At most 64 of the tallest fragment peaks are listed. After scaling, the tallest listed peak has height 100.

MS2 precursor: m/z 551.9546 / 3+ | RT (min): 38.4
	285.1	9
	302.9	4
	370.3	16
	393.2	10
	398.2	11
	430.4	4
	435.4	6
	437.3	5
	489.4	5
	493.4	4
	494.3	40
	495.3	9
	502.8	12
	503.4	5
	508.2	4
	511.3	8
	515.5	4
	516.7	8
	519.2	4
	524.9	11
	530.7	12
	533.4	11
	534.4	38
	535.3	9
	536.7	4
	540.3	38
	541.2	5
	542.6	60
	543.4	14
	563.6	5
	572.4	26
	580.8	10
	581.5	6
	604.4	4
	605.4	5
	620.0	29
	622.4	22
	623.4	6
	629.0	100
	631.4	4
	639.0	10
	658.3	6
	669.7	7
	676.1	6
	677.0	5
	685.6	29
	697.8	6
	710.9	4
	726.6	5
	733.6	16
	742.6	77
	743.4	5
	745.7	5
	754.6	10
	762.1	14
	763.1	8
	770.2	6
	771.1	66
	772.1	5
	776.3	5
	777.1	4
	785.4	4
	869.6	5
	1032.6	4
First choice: LGNILKDDYQTVM(ox)K
Probability correct: 0.99
Modified residues: oxidation on M13 | Monoisotopic mass: 1652.8444 Da | Mass error: -1.4 ppm | Backbone bonds with an ion: 10 of 13 | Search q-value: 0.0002 | Order taken from the database: K6-D8, V12-M13
What each peak is: y3 = 393.2, y4 = 494.3, y5 = 622.4, y6 = 785.4, y10++ = 629.0, y11++ = 685.6, y12++ = 742.6, y13++ = 771.1, b3 = 285.1, b4 = 398.2, b5 = 511.3, b8 = 869.6, b8++ = 435.4, b9 = 1032.6, b10++ = 580.8, b11++ = 631.4, b13++ = 754.6, y5-H2O = 604.4, y10-H2O++ = 620.0, y12-H2O++ = 733.6, y13-H2O++ = 762.1, b5-H2O = 493.4, a4 = 370.3, y4 iso1 = 495.3, y5 iso1 = 623.4

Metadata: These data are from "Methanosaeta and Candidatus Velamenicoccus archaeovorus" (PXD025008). Sample conditions: run type: fraction series; organism: Methanosaeta and Candidatus Velamenicoccus archaeovorus (enrichment culture); material: cells; medium: methanogenic medium with limonene as carbon source; extract: 10 000 S pellet (10kS cells); fraction: gel slice 01. Proteolysis was carried out with trypsin. Instrument used: LTQ Orbitrap Velos. Fragmentation used: CID. MS2 resolution: low (0.5 m/z tolerance).